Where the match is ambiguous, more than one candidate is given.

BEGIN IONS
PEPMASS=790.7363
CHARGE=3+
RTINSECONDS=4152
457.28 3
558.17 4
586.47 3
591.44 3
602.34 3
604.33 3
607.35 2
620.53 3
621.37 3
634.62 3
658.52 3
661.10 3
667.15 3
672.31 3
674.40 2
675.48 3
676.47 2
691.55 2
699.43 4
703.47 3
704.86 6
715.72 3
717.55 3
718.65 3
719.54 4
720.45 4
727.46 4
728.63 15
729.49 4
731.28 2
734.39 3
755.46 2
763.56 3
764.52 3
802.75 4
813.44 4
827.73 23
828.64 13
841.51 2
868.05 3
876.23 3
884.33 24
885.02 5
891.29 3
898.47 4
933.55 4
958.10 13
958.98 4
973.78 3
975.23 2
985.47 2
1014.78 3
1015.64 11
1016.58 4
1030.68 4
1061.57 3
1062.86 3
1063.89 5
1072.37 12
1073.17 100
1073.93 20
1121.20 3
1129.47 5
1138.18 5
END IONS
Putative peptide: LIDDFIVVAEEEVGNTSGVAHR (prob. 0.90)
Calculated mass: 2369.1863 Da; Error: +0.3 ppm; Bond coverage: 8 of 21; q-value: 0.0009
Fragment assignments: 727.46 -> y7, 841.51 -> y8, 898.47 -> y9, 728.63 -> y14(2+), 827.73 -> y16(2+), 884.33 -> y17(2+), 1072.37 -> y20(2+), 457.28 -> b4, 604.33 -> b5

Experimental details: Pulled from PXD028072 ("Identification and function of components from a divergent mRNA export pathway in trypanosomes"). The sample is from Trypanosoma cruzi Dm28c. Sample conditions: strain: Dm28c; treatment: pull-down bait TcSub2. The peptides come from proteins digested with trypsin. The experiment used LTQ Orbitrap XL ETD as its mass spectrometer. Fragments were measured at unit resolution, so match them within 0.5 m/z.